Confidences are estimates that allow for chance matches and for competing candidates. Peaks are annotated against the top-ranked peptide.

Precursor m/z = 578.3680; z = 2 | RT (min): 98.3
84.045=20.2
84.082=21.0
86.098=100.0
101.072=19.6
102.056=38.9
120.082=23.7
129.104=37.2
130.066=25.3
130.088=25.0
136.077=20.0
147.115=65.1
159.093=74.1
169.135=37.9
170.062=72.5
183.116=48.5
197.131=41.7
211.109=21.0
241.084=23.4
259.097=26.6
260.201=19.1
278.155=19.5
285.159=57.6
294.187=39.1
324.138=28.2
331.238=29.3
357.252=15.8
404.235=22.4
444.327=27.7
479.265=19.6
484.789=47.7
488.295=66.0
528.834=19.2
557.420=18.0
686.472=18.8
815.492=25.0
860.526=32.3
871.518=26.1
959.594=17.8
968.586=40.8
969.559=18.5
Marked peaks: L/I immonium = 86.10; y1 = 147.12; b2 = 197.13; y5-H2O^2 = 294.19; a2 = 169.14; y1-H2O = 129.10; y8 = 860.53; y1-NH3 = 130.09; F immonium = 120.08; K-NH3 immonium = 84.08; y10^2 = 528.83; y2 = 260.20; y9 = 959.59; y3 = 357.25
Call: VPVAALFTPLK (99%)
Mods: none | Theoretical neutral mass: 1154.7063 Da | Intensity explained: 37% | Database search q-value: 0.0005 | From protein: Protein transport protein Sec23A (SEC23A, Q15436) | Protein's organism: Homo sapiens | Measured neutral mass: 1154.721 Da | Stretches of unproven order: A4-T8

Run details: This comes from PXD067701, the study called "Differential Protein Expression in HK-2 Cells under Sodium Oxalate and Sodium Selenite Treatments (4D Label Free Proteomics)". The sample was obtained from Homo sapiens. The sample: strain: HK-2; material: cells; treatment: sodium oxalate. The protein sample was treated with trypsin for digestion. Peptides were fragmented with HCD and the spectra were recorded on Q Exactive.